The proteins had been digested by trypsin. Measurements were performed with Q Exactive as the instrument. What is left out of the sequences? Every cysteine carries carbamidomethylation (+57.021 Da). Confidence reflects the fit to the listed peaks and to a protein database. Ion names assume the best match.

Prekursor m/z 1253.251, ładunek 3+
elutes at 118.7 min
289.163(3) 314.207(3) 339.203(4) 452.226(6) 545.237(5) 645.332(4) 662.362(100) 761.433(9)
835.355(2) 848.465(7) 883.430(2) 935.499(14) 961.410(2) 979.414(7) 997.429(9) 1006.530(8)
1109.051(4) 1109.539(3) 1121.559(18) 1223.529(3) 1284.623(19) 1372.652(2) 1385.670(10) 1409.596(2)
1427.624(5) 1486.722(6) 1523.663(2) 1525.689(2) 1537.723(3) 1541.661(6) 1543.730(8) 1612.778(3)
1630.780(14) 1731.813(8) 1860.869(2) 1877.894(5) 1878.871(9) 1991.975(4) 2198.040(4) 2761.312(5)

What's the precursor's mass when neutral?
Subtract 1.00728 from the m/z and multiply the result by 3: 3756.731 Da.

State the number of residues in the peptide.
Its length is 34 residues.

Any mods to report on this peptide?
Negative.

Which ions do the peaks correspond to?
m/z 289.163: y2
m/z 314.207: b3
m/z 339.203: internal-PQL
m/z 452.226: y3
m/z 545.237: internal-PEGFN
m/z 645.332: y5-NH3
m/z 662.362: y5
m/z 761.433: y6
m/z 848.465: y7
m/z 935.499: y8
m/z 979.414: b9-H2O
m/z 997.429: b9
m/z 1006.530: y9
m/z 1109.051: y20 2+
m/z 1121.559: y10
m/z 1223.529: b11
m/z 1284.623: y11
m/z 1372.652: y25-NH3 2+
m/z 1385.670: y12
m/z 1409.596: b13-H2O
m/z 1427.624: b13
m/z 1486.722: y13
m/z 1523.663: b14-H2O
m/z 1541.661: b14
m/z 1543.730: y14
m/z 1612.778: y15-H2O
m/z 1630.780: y15
m/z 1731.813: y16
m/z 1860.869: y17-H2O
m/z 1878.871: y17
m/z 1991.975: y18
m/z 2761.312: y25

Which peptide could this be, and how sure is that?
* TLVYCSEGSPEGFNPQLFTSGTTYDASSVPIYNR (near certain)

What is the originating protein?
Dipeptide transport protein (dppA, A0A0F6B8B4, Salmonella typhimurium), residues 30 to 63; number of other genes with the same peptide: 13.

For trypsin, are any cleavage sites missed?
There are none.